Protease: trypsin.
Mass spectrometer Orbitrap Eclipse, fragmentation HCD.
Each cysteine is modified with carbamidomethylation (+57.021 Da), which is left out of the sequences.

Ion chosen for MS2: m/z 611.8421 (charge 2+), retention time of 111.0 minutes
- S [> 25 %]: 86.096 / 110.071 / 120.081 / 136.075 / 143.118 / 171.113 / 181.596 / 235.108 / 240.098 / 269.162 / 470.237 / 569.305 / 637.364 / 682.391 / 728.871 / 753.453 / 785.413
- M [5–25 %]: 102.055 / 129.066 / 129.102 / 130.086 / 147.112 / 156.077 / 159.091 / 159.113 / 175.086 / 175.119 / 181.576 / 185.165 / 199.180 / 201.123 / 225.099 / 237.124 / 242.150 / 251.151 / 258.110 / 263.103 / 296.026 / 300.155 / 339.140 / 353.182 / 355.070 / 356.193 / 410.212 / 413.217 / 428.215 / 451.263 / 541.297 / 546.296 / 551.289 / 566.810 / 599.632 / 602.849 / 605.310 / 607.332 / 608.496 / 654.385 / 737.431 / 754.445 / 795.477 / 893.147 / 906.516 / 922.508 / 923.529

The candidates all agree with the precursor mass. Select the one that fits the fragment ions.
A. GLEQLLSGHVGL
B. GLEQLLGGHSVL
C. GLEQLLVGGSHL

C
Match counts for b and y ions: 10 for A, 10 for B and 15 for C.

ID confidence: near certain
Peak annotations:
immonium L/I	86.096
immonium E	102.055
immonium H	110.071
a2	143.118
b2	171.113
int SH	225.099
int EQ-H2O	240.098
int QL	242.150
y2-H2O	251.151
int EQ	258.110
y2	269.162
b3	300.155
int GGSH	339.140
y3	356.193
y4	413.217
b4	428.215
y5	470.237
b5	541.297
b11++	546.296
y6-H2O	551.289
y6	569.305
b6-NH3	637.364
b6	654.385
y7	682.391
b7	753.453
y8	795.477
y9-NH3	906.516
y9	923.529